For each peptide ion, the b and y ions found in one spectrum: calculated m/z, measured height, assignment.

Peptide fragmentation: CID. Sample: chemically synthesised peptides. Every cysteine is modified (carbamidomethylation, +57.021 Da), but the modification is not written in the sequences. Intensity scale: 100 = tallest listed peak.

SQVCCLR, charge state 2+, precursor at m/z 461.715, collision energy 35
pic 175.12 intensité 4 <y1>
pic 216.10 intensité 53 <b2>
pic 288.20 intensité 3 <y2>
pic 304.64 intensité 1 <y4²⁺>
pic 315.17 intensité 19 <b3>
pic 354.17 intensité 5 <y5²⁺>
pic 418.20 intensité 3 <y6²⁺>
pic 448.23 intensité 10 <y3>
pic 475.20 intensité 3 <b4>
pic 608.26 intensité 60 <y4>
pic 635.23 intensité 1 <b5>
pic 707.33 intensité 100 <y5>
pic 748.31 intensité 4 <b6>
pic 835.39 intensité 1 <y6>

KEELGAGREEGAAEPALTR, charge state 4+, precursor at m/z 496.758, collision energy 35
pic 138.59 intensité 1 <y2²⁺>
pic 175.12 intensité 1 <y1>
pic 194.10 intensité 1 <b3²⁺>
pic 195.13 intensité 1 <y3²⁺>
pic 230.65 intensité 1 <y4²⁺>
pic 250.64 intensité 1 <b4²⁺>
pic 258.14 intensité 1 <b2>
pic 276.17 intensité 4 <y2>
pic 279.15 intensité 49 <b5²⁺>
pic 279.17 intensité 49 <y5²⁺>
pic 314.67 intensité 1 <b6²⁺>
pic 324.17 intensité 1 <b9³⁺>
pic 343.18 intensité 1 <b7²⁺>
pic 343.70 intensité 2 <y6²⁺>
pic 379.21 intensité 1 <y7²⁺>
pic 386.19 intensité 1 <b11³⁺>
pic 387.19 intensité 1 <b3>
pic 389.25 intensité 10 <y3>
pic 409.87 intensité 4 <b12³⁺>
pic 414.73 intensité 1 <y8²⁺>
pic 421.23 intensité 1 <b8²⁺>
pic 433.89 intensité 16 <y12³⁺>
pic 443.24 intensité 1 <y9²⁺>
pic 460.29 intensité 9 <y4>
pic 485.75 intensité 1 <b9²⁺>
pic 495.59 intensité 1 <y15³⁺>
pic 500.27 intensité 1 <b4>
pic 533.28 intensité 6 <y16³⁺>
pic 550.27 intensité 2 <b10²⁺>
pic 557.29 intensité 46 <b5>
pic 557.34 intensité 46 <y5>
pic 570.29 intensité 3 <b17³⁺>
pic 572.29 intensité 1 <y11²⁺>
pic 576.30 intensité 1 <y17³⁺>
pic 603.97 intensité 1 <b18³⁺>
pic 614.30 intensité 27 <b12²⁺>
pic 619.31 intensité 2 <y18³⁺>
pic 628.33 intensité 1 <b6>
pic 649.82 intensité 26 <b13²⁺>
pic 650.34 intensité 32 <y12²⁺>
pic 678.85 intensité 1 <y13²⁺>
pic 685.35 intensité 1 <b7>
pic 686.38 intensité 2 <y6>
pic 714.34 intensité 100 <b14²⁺>
pic 714.37 intensité 100 <y14²⁺>
pic 742.88 intensité 1 <y15²⁺>
pic 757.42 intensité 1 <y7>
pic 762.87 intensité 1 <b15²⁺>
pic 798.39 intensité 3 <b16²⁺>
pic 799.42 intensité 1 <y16²⁺>
pic 828.46 intensité 1 <y8>
pic 841.45 intensité 1 <b8>
pic 854.93 intensité 1 <b17²⁺>
pic 885.48 intensité 1 <y9>
pic 905.45 intensité 1 <b18²⁺>
pic 928.46 intensité 1 <y18²⁺>
pic 970.50 intensité 1 <b9>
pic 1014.52 intensité 1 <y10>
pic 1099.54 intensité 1 <b10>
pic 1227.60 intensité 1 <b12>
pic 1299.67 intensité 1 <y12>

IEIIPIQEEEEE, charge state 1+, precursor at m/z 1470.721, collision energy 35
pic 469.30 intensité 1 <b4>
pic 535.19 intensité 1 <y4>
pic 566.35 intensité 1 <b5>
pic 664.23 intensité 1 <y5>
pic 679.44 intensité 1 <b6>
pic 792.29 intensité 7 <y6>
pic 807.50 intensité 4 <b7>
pic 905.37 intensité 1 <y7>
pic 936.54 intensité 5 <b8>
pic 1002.43 intensité 100 <y8>
pic 1065.58 intensité 6 <b9>
pic 1115.51 intensité 15 <y9>
pic 1194.63 intensité 11 <b10>
pic 1228.59 intensité 4 <y10>
pic 1323.67 intensité 23 <b11>
pic 1357.64 intensité 1 <y11>